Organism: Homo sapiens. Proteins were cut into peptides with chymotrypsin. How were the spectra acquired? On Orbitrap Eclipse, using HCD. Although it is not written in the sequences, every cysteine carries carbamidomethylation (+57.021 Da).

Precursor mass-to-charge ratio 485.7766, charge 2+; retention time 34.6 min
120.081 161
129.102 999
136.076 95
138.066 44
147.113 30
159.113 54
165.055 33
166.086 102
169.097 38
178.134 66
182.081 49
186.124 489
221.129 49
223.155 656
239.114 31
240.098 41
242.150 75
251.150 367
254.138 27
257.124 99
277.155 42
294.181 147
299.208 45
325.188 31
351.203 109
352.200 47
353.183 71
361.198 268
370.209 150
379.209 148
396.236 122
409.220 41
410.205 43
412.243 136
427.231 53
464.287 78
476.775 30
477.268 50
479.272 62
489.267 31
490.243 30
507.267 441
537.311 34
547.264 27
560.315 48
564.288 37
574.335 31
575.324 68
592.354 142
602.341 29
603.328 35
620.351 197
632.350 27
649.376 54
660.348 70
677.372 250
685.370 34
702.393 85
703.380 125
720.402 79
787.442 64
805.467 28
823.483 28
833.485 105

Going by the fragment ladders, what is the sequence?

Precursor record: m/z 485.7766 | charge 2+ | neutral mass 969.539 Da.

y ladder (C-terminus first), start = water + proton (19.018):
y1 166.086: +147.068 = F
y2 294.181: +128.095 = K
y3 351.203: +57.022 = G
y4 464.287: +113.084 = L/I
y6 720.402: +256.115 = perhaps Q + Q
y7 833.485: +113.083 = L/I
Remaining mass between the last y ion and MH+: 137.06 = H

The b ladder begins at 1.007 (a proton) and is read from the N-terminus:
b2 251.150: +250.143 = a gap consistent with H + L/I
b3 379.209: +128.059 = Q
b4 507.267: +128.058 = Q
b5 620.351: +113.084 = L/I
b6 677.372: +57.021 = G
b7 805.467: +128.095 = K
Beyond the last b ion, up to the whole peptide (MH+, less water): 147.07 = F

Matched peptide: HIQQLGKF. Calculated mass: 969.540 Da. The masses do not tell L from I, so that choice is not read from the ladders.

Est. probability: 0.99
Fragment matches: 166.09 y1, 294.18 y2, 351.20 y3, 464.29 y4, 720.40 y6, 833.49 y7, 251.15 b2, 379.21 b3, 507.27 b4, 254.14 b4^2, 620.35 b5, 677.37 b6, 805.47 b7, 277.16 y2-NH3, 575.32 y5-NH3, 703.38 y6-NH3, 361.20 b3-H2O, 490.24 b4-NH3, 602.34 b5-H2O, 603.33 b5-NH3, 660.35 b6-NH3, 223.16 a2, 479.27 a4, 592.35 a5, 649.38 a6, 476.78 precursor-H2O^2, 477.27 precursor-NH3^2, 186.12 internal GK, 242.15 internal IQ, 257.12 internal QQ, 299.21 internal LGK, 370.21 internal IQQ, 427.23 internal QQLG, 120.08 F immonium